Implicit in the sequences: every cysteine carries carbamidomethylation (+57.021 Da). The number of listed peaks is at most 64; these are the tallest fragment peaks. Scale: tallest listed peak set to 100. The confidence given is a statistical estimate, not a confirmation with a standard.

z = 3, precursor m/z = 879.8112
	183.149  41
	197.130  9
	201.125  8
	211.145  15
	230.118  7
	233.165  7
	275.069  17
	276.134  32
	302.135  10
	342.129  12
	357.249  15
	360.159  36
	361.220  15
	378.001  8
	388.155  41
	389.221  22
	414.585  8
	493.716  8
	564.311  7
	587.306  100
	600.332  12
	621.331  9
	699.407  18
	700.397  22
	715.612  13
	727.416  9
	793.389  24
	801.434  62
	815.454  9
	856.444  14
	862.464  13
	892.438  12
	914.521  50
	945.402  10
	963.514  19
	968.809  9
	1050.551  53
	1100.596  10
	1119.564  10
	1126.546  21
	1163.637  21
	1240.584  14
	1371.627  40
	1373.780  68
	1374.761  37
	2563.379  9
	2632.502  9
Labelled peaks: 357.249 y3 +PLK | 600.332 y5 +NE | 699.407 y6 +V | 862.464 y7 +Y | 963.514 y8 +T | 1050.551 y9 +S | 1163.637 y10 +L | 1373.780 y12 +PI | 276.134 b3 +GAF | 389.221 b4 +L | 2563.379 y23-NH3 | 727.416 b8-H2O
Rank 1: GAFLVSGIYDLQPILSTYVNEPLK, 0.90
Chemical formula: C124H193N27O36
Theoretical neutral mass: 2636.4102 Da
Precursor error: +0.6 ppm
Intensity explained: 29%
Backbone bonds with an ion: 10 of 23
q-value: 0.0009
From protein: Kynurenine formamidase (afmid, Q566U4)
Species: Danio rerio
Measured neutral mass: 2636.412 Da
Order not shown by the fragments: G1-F3, V5-Q12, P13-I14, N20-E21, P22-K24

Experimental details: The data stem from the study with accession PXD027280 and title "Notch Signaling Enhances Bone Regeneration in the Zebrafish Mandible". The analysed material came from Danio rerio. Sample details: material: regenerating mandible tissue. Protease used: trypsin. The peptides were measured on Q Exactive HF. Note that fragments of known charge are reported as if singly charged.